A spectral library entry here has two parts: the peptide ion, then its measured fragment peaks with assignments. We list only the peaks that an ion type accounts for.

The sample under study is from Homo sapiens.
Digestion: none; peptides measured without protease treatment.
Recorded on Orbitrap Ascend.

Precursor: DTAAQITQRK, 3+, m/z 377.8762
129.102 0.72 <y1-H2O+>; 130.086 0.12 <y1-NH3+>; 189.087 0.47 <a2+>; 199.072 0.17 <b2-H2O+>; 217.082 0.09 <b2+>;
270.109 0.08 <b3-H2O+>; 271.141 0.10 <internal AAQ>; 303.215 0.09 <y2+>; 323.207 0.09 <y5++>; 387.237 0.09 <y6++>;
431.273 0.17 <y3+>; 532.321 1.00 <y4+>; 645.407 0.95 <y5+>; 756.441 0.74 <y6-NH3+>; 773.464 0.27 <y6+>;
844.506 0.57 <y7+>; 915.539 0.83 <y8+>
Probability: 0.99

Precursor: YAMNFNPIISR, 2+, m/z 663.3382
120.081 0.20 <imm. F>; 136.076 0.53 <imm. Y>; 175.120 0.07 <y1+>; 207.113 0.45 <a2+>; 235.108 0.29 <b2+>;
262.152 0.16 <y2+>; 393.161 0.06 <internal MNF>; 585.373 1.00 <y5+>; 699.416 0.52 <y6+>; 846.487 0.63 <y7+>;
960.524 0.79 <y8+>; 1091.568 0.45 <y9+>; 1162.610 0.16 <y10+>
Probability: 0.99